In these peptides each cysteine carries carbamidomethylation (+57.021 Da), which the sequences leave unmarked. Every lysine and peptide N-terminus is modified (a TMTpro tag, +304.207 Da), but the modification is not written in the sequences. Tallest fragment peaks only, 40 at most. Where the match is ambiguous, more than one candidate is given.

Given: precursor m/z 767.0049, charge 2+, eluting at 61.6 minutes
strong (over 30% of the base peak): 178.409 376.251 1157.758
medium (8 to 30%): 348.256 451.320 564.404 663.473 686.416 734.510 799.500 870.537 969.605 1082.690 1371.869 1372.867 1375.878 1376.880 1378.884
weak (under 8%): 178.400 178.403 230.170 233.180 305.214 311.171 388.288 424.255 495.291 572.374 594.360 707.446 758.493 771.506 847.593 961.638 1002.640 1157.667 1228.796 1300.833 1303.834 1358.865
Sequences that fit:
1) APVNIAVIK [very high]
Modifications: only the fixed ones; Precursor mass error: +0.4 ppm; Intensity explained: 58%; Bonds covered: 7 of 8; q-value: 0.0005; From protein: Diphosphomevalonate decarboxylase (MVD, P53602); Measured neutral mass: 1531.995 Da; Residues the ladder does not order: P2-V3
Fragment ions: 376.25 b1+, 1157.76 y8+, 451.32 y1+, 564.40 y2+, 734.51 y4+, 686.42 b4+, 969.61 b7+, 870.54 b6+, 663.47 y3+, 1082.69 b8+, 799.50 b5+, 348.26 a1+, 961.64 y6+, 305.21 intact tag, 594.36 int. PVNIAV, 572.37 b3+, 495.29 int. PVNIA, 758.49 precursor-NH3++, 424.26 int. PVNI, 311.17 int. PVN, 847.59 y5+, 771.51 a5+

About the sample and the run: Taxon: Homo sapiens. Conditions of this sample: strain: HCT116; material: cell lysate; extract: soluble fraction after 48-58 °C heat gradient; multiplexed treatments: water control, O-acetyl-ADP-ribose, ADP-ribose, nicotinamide, NAD, AMP (1 mM each). Proteins were cut into peptides with trypsin. Instrument used: Orbitrap Fusion Lumos. Fragmentation used: HCD.